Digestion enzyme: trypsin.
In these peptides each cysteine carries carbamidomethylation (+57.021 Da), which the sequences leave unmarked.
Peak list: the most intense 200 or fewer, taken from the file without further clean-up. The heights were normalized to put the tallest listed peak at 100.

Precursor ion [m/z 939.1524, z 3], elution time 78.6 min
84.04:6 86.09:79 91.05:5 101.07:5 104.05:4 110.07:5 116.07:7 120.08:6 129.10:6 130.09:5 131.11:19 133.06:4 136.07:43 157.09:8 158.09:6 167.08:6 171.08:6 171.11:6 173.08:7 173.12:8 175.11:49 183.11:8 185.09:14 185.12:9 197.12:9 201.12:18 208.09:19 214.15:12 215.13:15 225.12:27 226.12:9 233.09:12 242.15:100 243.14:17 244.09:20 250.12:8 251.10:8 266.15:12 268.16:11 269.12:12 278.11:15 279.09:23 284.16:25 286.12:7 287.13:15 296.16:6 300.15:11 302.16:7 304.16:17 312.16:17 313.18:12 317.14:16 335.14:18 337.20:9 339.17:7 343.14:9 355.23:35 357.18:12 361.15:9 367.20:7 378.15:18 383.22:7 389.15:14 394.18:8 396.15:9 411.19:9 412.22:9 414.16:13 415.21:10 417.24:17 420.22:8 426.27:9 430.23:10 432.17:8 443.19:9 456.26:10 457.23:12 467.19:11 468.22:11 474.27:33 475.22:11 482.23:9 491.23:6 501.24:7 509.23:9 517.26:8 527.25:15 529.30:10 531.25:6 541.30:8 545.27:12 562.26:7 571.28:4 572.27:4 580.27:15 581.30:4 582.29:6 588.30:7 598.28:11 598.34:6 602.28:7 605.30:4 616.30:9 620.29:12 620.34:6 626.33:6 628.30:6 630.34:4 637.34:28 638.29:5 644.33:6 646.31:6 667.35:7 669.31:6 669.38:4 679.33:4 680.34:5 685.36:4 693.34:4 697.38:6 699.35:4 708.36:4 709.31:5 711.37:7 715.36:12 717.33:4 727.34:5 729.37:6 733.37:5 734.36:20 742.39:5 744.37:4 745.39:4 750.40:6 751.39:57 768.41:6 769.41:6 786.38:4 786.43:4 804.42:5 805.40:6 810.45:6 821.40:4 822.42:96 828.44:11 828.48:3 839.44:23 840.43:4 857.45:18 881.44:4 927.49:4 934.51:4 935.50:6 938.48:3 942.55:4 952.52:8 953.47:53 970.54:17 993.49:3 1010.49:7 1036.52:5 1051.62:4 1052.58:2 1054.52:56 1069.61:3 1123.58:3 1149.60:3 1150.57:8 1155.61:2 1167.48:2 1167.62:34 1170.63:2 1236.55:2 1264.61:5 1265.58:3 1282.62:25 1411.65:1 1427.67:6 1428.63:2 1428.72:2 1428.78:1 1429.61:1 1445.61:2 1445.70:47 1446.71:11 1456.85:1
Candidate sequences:
1) LQLADGSTALVTTVYDLTMANYGLER	99%
Calculated monoisotopic mass: 2814.4110 Da | Bond coverage: 23 of 25 | Residues the ladder does not order: L1-Q2, T13-V14
Interpreted peaks:
- 175.11: y1
- 304.16: y2
- 417.24: y3
- 474.27: y4
- 637.34: y5
- 751.39: y6
- 822.42: y7
- 953.47: y8
- 1054.52: y9
- 1167.62: y10
- 1282.62: y11
- 1445.70: y12
- 242.15: b2
- 355.23: b3
- 426.27: b4
- 541.30: b5
- 598.34: b6
- 685.36: b7
- 786.43: b8
- 857.45: b9
- 970.54: b10
- 1069.61: b11
- 1170.63: b12
- 158.09: y1-17
- 287.13: y2-17
- 456.26: y4-18
- 457.23: y4-17
- 620.29: y5-17
- 733.37: y6-18
- 734.36: y6-17
- 804.42: y7-18
- 805.40: y7-17
- 468.22: y8-18^2
- 1036.52: y9-18
- 1149.60: y10-18
- 1150.57: y10-17
- 1264.61: y11-18
- 1265.58: y11-17
- 1427.67: y12-18
- 1428.63: y12-17
- 225.12: b2-17
- 581.30: b6-17
- 667.35: b7-18
- 768.41: b8-18
- 769.41: b8-17
- 839.44: b9-18
- 840.43: b9-17
- 952.52: b10-18
- 1051.62: b11-18
- 1052.58: b11-17
- 214.15: a2
- 942.55: a10
- 233.09: internal-TM
- 243.14: internal-LE
- 250.12: internal-NY-28
- 278.11: internal-NY
- 300.15: internal-LAD
- 317.14: internal-GSTA
- 335.14: internal-NYG
- 357.18: internal-LADG
- 86.09: imm L/I
- 226.12: b2-17+i
- 1429.61: y12-17+i
- 1446.71: y12+i